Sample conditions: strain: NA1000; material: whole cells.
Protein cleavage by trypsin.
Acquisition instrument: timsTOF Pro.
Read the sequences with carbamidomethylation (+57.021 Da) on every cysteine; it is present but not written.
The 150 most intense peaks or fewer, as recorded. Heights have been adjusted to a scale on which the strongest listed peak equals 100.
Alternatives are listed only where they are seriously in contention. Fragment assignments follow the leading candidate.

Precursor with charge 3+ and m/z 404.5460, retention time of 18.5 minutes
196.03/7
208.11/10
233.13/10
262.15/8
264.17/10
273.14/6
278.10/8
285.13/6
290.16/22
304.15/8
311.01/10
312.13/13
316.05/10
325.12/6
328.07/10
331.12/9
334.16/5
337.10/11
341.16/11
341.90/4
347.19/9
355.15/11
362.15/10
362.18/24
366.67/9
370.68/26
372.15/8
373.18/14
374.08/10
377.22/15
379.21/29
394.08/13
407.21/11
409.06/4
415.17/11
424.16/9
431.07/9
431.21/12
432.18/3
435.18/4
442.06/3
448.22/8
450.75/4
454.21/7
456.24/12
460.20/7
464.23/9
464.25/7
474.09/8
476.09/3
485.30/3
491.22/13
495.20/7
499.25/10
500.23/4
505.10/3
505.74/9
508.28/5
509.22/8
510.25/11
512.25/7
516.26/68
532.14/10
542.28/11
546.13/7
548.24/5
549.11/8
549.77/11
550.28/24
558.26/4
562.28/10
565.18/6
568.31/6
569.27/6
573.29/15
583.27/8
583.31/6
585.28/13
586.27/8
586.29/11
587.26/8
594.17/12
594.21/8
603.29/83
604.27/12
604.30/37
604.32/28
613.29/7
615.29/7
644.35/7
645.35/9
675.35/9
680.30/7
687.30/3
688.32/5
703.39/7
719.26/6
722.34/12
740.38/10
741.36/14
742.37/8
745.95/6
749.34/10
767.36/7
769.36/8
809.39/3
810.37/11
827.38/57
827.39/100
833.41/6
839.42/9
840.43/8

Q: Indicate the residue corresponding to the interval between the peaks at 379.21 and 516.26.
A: They sit 137.05 apart, and that matches histidine (H) (residue mass 137.06).

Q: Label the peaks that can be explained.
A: 312.13 internal SHS; 362.18 y3-NH3; 370.68 y6^2; 379.21 y3; 499.25 y4-NH3; 505.74 y9-NH3^2; 509.22 internal HSHF; 510.25 b10-H2O^2; 516.26 y4; 549.77 y10^2; 585.28 y5-H2O; 586.27 y5-NH3; 603.29 y5; 722.34 y6-H2O; 809.39 y7-H2O; 810.37 y7-NH3; 827.39 y7; 833.41 b8

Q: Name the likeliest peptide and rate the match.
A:
1) IASISHSHFGR (very strong)

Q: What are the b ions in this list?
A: b8.